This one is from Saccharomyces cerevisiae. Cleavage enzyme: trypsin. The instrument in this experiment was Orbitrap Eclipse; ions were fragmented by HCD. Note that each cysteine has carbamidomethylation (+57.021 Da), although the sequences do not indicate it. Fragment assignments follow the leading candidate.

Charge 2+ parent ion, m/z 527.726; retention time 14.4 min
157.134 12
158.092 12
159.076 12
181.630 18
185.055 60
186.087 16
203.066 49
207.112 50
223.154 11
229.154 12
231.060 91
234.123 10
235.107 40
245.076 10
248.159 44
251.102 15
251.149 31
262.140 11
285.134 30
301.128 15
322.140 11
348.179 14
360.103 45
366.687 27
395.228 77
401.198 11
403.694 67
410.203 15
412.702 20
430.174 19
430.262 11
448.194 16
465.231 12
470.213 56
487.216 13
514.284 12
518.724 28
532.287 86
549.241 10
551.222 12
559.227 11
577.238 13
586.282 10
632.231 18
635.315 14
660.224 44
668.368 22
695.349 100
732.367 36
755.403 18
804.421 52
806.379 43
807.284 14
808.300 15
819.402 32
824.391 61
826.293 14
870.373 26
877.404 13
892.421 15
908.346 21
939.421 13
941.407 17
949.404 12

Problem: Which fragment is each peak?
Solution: 695.349 (y_5) | 231.060 (b_2) | 532.287 (y_4) | 395.228 (y_3) | 403.694 (y_6-H2O++) | 824.391 (y_6) | 470.213 (y_7++) | 203.066 (a_2) | 360.103 (b_3) | 248.159 (y_2) | 660.224 (b_5) | 806.379 (y_6-H2O) | 285.134 (HF internal) | 518.724 (p-H2O++) | 908.346 (b_7) | 412.702 (y_6++) | 430.174 (EYH internal) | 632.231 (a_5) | 448.194 (YHF internal) | 301.128 (YH internal) | 348.179 (y_5++) | 807.284 (b_6) | 577.238 (EYHF internal) | 939.421 (y_7) | 245.076 (DE internal) | 549.241 (YHFT internal)

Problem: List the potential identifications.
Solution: {"DDEYHFTK": 0.99}

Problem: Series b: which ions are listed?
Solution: b2, b3, b5, b6 and b7.

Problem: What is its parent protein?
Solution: Vacuolar basic amino acid transporter 1 (VBA1, Q04301), residues 489 to 496.

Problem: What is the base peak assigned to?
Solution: m/z 695.349 represents y_5, namely the last 5 residues (YHFTK), charge 1+.

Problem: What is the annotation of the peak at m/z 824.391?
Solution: The peak at m/z 824.391 belongs to y_6, i.e. the last 6 residues (EYHFTK), charge 1+.